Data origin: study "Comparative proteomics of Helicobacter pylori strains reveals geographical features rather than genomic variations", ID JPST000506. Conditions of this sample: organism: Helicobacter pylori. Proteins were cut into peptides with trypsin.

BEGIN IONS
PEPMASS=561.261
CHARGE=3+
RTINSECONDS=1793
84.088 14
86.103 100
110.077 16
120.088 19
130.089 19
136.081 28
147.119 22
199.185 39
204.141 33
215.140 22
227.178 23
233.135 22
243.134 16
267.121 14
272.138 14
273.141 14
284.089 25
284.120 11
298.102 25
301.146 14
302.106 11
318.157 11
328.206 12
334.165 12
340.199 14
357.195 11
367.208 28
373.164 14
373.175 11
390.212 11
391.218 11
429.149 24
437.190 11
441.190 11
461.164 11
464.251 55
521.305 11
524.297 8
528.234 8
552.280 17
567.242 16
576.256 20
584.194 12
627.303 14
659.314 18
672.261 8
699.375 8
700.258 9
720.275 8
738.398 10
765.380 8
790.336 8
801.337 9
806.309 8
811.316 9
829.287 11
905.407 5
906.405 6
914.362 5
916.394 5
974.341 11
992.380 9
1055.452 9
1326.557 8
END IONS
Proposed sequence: ILEGDVMC[+57.0215]HYPYGK (0.90)
PTMs: carbamidomethylation on C8
Formula: C75H112N18O22S2
Monoisotopic mass: 1680.7640 Da
Matched intensity: 24%
From protein: tRNA pseudouridine synthase D (truD, P55985)
Neutral mass: 1680.761 Da
Order taken from the database: G4-H9, G13-K14
Peak annotations: y1-NH3 = 130.089 | a2 = 199.185 | y2 = 204.141 | b2 = 227.178 | y3 = 367.208 | int(C[+57.0215]HY) = 461.164 | y4 = 464.251 | b9 2+ = 528.234 | y5 = 627.303 | b9 = 1055.452 | y11 = 1326.557